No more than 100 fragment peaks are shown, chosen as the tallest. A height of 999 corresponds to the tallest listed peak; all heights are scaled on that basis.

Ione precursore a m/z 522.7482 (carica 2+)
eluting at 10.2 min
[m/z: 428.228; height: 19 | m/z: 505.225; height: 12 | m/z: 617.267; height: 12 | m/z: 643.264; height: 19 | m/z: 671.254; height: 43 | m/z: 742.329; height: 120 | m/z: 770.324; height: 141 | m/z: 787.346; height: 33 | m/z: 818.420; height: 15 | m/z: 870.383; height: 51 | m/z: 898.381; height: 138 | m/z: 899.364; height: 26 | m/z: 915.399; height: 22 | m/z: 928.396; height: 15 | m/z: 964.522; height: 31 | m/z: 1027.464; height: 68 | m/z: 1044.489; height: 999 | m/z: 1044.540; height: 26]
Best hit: VGRDY[Phospho]VQK
Match probability: 99%
Modified residues: phosphorylation on Y5 | Theoretical neutral mass: 1043.4801 Da | Precursor mass error: +1.7 ppm | Matched intensity: 87% | Cleavages seen: 4 of 7 | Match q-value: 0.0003 | Precursor neutral mass: 1043.482 Da | Stretches of unproven order: V1-D4
Assigned peaks: 428.228 (b(4)), 617.267 (y(4)), 643.264 (a(5)), 671.254 (b(5)), 742.329 (a(6)), 770.324 (b(6)), 870.383 (y(6)-H2O), 898.381 (b(7)), 928.396 (y(7)-NH3), 1044.489 (parent)

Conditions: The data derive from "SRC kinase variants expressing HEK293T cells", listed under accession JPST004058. Organism: Homo sapiens. The sample: strain: HEK293T; material: cell lysate; extract: TiO2 phosphopeptide enrichment. The digesting enzyme was trypsin.